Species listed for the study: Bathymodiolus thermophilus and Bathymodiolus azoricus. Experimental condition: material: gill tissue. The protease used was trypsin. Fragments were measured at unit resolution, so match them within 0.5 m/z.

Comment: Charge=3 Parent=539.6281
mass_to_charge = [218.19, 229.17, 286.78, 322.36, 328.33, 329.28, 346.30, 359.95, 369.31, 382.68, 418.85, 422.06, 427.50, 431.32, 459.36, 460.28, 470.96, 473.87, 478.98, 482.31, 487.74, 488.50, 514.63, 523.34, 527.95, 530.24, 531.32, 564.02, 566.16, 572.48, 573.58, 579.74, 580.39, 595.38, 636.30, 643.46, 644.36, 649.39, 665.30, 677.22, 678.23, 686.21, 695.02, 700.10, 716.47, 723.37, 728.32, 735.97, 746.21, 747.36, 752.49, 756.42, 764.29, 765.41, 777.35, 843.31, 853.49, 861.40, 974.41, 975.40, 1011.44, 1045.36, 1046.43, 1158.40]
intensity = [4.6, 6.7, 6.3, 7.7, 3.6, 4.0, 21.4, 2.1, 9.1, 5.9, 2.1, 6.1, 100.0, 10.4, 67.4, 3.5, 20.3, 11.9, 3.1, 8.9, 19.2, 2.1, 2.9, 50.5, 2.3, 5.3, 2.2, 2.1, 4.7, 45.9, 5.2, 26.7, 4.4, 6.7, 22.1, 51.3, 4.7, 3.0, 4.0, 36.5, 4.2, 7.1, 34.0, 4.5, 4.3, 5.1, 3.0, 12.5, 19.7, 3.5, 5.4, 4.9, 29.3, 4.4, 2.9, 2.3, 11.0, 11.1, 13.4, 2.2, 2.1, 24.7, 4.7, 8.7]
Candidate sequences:
1. IDWDFSPLALLQAK (high, 99%)
Modifications: none; Formula: C77H117N17O21; Monoisotopic mass: 1615.8610 Da; Precursor error: +0.9 ppm; Explained intensity: 85%; Bonds covered: 12 of 13; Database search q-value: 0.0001; Observed mass: 1615.862 Da; Stretches of unproven order: W3-D4
Peak identities:
y_2: 218.19
y_3: 346.30
y_4: 459.36
y_5: 572.48
y_5++: 286.78
y_6: 643.46
y_7: 756.42
y_8: 853.49
y_8++: 427.50
y_9++: 470.96
y_12++: 695.02
y_13++: 752.49
b_2: 229.17
b_4: 530.24
b_5: 677.22
b_6: 764.29
b_7: 861.40
b_7++: 431.32
b_8: 974.41
b_8++: 487.74
b_9: 1045.36
b_9++: 523.34
b_10: 1158.40
b_10++: 579.74
b_11++: 636.30
b_13++: 735.97
b_6-H2O: 746.21
b_7-H2O: 843.31
y_4 13C: 460.28
b_4 13C: 531.32
y_5 13C: 573.58
y_6 13C: 644.36
b_5 13C: 678.23
b_6-H2O 13C: 747.36
b_6 13C: 765.41
b_8 13C: 975.40
b_9 13C: 1046.43